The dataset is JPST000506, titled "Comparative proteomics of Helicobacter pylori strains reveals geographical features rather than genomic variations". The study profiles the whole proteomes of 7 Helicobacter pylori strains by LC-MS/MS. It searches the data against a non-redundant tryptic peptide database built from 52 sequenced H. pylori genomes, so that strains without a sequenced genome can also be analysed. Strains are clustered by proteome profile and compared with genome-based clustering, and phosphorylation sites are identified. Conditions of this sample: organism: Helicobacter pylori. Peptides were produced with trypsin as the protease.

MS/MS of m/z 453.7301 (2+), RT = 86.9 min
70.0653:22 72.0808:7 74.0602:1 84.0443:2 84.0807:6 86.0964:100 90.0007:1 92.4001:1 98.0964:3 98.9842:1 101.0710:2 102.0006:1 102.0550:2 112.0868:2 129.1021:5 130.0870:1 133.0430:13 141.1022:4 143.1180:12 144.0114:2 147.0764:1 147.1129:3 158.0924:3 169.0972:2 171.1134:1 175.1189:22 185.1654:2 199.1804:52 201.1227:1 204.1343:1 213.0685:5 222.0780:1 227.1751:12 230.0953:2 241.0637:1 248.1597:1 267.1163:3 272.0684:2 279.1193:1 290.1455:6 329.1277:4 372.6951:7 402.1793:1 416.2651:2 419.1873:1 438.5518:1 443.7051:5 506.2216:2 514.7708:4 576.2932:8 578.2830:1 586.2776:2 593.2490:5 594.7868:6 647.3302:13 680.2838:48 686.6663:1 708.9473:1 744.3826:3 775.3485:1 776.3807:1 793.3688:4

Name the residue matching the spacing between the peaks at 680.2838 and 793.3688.
Gap of 113.0850 observed, consistent with residue mass 113.0841 for leucine or isoleucine (L/I).

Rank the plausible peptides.
LLSSSEDR
Conf.: 99%

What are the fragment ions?
175.1189: y1 +R, 290.1455: y2 +D, 419.1873: y3 +E, 506.2216: y4 +S, 593.2490: y5 +S, 680.2838: y6 +S, 793.3688: y7 +L, 227.1751: b2 +LL, 158.0924: y1-NH3, 199.1804: a2, 201.1227: int(LS), 84.0443: imm(E-H2O), 86.0964: imm(L/I), 102.0550: imm(E), 112.0868: imm(R-NH3)
Probable second peptide in the scan: C(cam)PAC(cam)QLR, charge 2, m/z 452.71; its peaks: 329.1277: b3, 576.2932: y4, 647.3302: y5, 744.3826: y6